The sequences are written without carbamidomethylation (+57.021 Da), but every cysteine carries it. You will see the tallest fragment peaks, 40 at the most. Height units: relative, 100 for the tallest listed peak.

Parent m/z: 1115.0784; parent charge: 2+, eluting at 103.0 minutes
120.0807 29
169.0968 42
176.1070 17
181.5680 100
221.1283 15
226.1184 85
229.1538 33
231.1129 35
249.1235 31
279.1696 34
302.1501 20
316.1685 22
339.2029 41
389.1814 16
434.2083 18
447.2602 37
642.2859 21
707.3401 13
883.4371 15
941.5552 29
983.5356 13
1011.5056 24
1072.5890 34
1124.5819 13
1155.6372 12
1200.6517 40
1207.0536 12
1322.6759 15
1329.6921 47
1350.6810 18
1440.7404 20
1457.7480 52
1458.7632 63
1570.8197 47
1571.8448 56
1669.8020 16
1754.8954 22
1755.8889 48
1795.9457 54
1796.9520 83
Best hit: FTANPQLQEQMRPQLPAFL (almost certain)
Molecular formula: C101H157N27O28S
Explained intensity: 68%
Bonds covered: 11 of 18
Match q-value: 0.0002
Source protein: Ubiquilin-2 (UBQLN2, Q9UHD9)
Protein positions: 416-434
Organism: Homo sapiens
Peaks accounted for:
120.0807 29 Imm-F
169.0968 42 int(PA)
176.1070 17 ?
181.5680 100 ?
221.1283 15 a2
226.1184 85 int(PQ)
229.1538 33 ?
231.1129 35 b2-H2O
249.1235 31 b2
279.1696 34 y2
302.1501 20 b3-H2O
316.1685 22 ?
339.2029 41 int(PQL)
389.1814 16 ?
434.2083 18 b4
447.2602 37 y4
642.2859 21 b6-NH3
707.3401 13 ?
883.4371 15 b8-NH3
941.5552 29 y8
983.5356 13 ?
1011.5056 24 ?
1072.5890 34 y9
1124.5819 13 ?
1155.6372 12 ?
1200.6517 40 y10
1207.0536 12 ?
1322.6759 15 ?
1329.6921 47 y11
1350.6810 18 ?
1440.7404 20 y12-NH3
1457.7480 52 y12
1458.7632 63 y12+i
1570.8197 47 y13
1571.8448 56 ?
1669.8020 16 b14
1754.8954 22 ?
1755.8889 48 ?
1795.9457 54 y15
1796.9520 83 y15+i

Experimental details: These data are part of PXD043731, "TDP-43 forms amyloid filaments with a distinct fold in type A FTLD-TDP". Sample source (organism): Homo sapiens. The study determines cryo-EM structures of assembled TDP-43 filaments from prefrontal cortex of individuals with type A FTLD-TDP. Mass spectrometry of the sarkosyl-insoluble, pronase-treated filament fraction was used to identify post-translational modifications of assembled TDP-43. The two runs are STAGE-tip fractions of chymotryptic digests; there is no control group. The proteins had been digested by chymotrypsin. Setup: Orbitrap Eclipse, HCD.